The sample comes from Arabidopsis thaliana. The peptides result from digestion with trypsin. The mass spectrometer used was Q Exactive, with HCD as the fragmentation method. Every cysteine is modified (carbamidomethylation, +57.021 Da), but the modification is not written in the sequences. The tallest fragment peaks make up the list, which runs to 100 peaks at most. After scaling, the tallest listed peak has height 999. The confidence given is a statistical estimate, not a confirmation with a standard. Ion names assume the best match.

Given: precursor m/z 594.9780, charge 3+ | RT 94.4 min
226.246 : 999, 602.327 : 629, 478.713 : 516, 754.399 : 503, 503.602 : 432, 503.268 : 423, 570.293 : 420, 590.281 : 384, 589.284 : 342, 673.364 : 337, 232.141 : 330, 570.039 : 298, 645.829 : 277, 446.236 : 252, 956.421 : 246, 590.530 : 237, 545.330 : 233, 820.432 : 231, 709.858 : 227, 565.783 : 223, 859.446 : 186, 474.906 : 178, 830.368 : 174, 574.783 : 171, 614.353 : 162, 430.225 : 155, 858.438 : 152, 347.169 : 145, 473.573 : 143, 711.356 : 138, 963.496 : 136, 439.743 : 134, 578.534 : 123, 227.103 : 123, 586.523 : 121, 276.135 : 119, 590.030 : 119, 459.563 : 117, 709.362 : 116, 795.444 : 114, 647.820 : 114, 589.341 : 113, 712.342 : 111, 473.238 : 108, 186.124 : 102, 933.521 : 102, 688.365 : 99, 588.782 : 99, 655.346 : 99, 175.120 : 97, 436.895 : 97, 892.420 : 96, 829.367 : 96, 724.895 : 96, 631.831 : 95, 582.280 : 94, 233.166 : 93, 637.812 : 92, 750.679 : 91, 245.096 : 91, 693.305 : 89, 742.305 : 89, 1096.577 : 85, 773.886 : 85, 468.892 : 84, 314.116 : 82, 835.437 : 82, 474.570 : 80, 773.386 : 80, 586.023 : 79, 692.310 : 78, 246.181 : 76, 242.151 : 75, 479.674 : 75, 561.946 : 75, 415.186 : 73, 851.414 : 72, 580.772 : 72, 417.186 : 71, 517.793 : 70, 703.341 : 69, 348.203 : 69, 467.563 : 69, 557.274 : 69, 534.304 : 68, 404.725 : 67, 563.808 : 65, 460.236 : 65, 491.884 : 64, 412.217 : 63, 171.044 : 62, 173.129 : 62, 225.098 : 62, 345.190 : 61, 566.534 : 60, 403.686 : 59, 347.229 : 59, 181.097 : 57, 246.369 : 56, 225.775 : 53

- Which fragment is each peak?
  y1+ at 175.120, y2+ at 232.141, b3+ at 276.135, y3+ at 347.169, internal PEGK at 412.217, y4+ at 446.236, y14+++ at 503.268, y14+++ isotope at 503.602, y6+ at 602.327, y7+ at 673.364, internal PEGKYL at 688.365, y14++ at 754.399, y8+ at 820.432, y9+ at 933.521, b9+ at 963.496, y10+ at 1096.577

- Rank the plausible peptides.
  AGFPEGKYLFAGVVDGR
Assignment confidence: almost certain, 99%